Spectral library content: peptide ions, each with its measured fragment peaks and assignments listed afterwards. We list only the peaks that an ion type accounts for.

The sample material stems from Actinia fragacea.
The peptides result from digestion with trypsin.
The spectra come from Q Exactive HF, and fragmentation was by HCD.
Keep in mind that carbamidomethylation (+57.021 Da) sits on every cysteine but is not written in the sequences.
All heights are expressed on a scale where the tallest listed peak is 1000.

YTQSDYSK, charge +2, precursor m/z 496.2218
-----
101.071:105 immonium Q
129.102:161 y1-H2O+
130.086:50 y1-NH3+
136.075:1000 immonium Y
147.112:103 y1+
212.102:25 internal TQ-H2O
216.097:26 internal QS
216.133:32 y2-H2O+
230.112:56 internal TQ
234.144:149 y2+
237.122:300 a2+
247.107:45 b2-H2O+
251.102:22 internal YS
265.117:71 b2+
331.123:37 internal QSD
355.159:26 y6-H2O++
366.128:26 internal SDY
397.206:142 y3+
432.170:21 internal TQSD
512.233:70 y4+
599.264:218 y5+
709.311:83 y6-H2O+
710.295:182 y6-NH3+
727.321:172 y6+
810.357:25 y7-H2O+
828.369:236 y7+
-----
Probability correct: 0.99

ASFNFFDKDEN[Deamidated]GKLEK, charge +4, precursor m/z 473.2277
-----
120.081:1000 immonium F
129.102:321 y1-H2O+
130.086:67 y1-NH3+
131.081:214 a2+
147.112:136 y1+
159.076:139 b2+
207.112:485 internal SF-CO
215.138:79 internal LE-CO
217.096:144 internal SF-H2O
234.123:175 internal FN-CO
235.107:96 internal SF
243.133:347 internal LE
258.144:86 y2-H2O+
262.117:178 internal FN
276.154:64 y2+
287.680:80 y5++
389.238:88 y3+
531.275:79 y9++
574.353:118 y5+
588.787:83 y10++
662.321:195 y11++
689.379:98 y6+
735.855:142 y12++
784.365:82 y13-NH3++
792.876:115 y13++
818.422:67 y7+
933.447:130 y8+
-----
Probability correct: 0.99

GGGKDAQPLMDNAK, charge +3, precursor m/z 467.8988
-----
101.071:272 immonium Q
104.053:294 immonium M
129.103:1000 y1-H2O+
130.087:239 y1-NH3+
147.113:445 y1+
201.123:373 y2-NH3+
332.193:317 y3+
361.118:188 internal MDN
394.703:231 y7++
447.219:270 y4+
486.230:395 b6+
578.260:958 y5+
597.263:251 b7-NH3+
614.289:694 b7+
691.341:364 y6+
788.397:472 y7+
-----
Probability correct: 0.99